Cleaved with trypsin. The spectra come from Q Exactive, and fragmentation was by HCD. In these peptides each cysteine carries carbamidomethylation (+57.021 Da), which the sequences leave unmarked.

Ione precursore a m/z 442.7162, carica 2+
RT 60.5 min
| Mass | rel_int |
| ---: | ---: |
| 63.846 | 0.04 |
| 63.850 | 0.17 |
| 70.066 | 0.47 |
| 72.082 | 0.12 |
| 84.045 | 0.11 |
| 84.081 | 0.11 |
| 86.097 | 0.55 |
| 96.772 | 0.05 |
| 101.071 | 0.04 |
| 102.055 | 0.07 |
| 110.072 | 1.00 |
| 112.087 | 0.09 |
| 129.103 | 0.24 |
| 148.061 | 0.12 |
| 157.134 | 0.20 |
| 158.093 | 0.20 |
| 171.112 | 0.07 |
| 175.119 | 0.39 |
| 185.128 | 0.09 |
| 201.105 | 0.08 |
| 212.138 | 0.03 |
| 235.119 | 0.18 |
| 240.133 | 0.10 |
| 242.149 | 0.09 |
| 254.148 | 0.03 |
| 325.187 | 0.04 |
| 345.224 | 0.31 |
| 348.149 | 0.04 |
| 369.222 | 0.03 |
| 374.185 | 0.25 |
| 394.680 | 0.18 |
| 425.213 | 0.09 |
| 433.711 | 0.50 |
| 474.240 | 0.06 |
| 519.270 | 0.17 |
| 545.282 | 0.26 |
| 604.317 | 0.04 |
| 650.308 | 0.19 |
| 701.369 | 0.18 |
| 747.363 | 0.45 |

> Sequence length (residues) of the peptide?
Peptide length = 7 residues.

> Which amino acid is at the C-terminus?
R (arginine).

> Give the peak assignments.
y(1) at 175.119; y(4) at 519.270; y(5) at 650.308; y(6) at 747.363; y(6)^2 at 374.185; b(2) at 235.119; y(1)-NH3 at 158.093; b(3)-H2O at 348.149; parent-H2O^2 at 433.711; imm(P) at 70.066; imm(L/I) at 86.097; imm(H) at 110.072; imm(R-NH3) at 112.087

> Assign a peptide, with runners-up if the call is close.
HPMACLR
Est. probability: 95%

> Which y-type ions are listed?
y1, y4, y5 and y6.

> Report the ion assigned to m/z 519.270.
At m/z 519.270 the ion is y(4), which denotes the last 4 residues (ACLR), charge 1+.

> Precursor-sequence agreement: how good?
The calculated m/z is 442.7151, so the error is +2.5 ppm.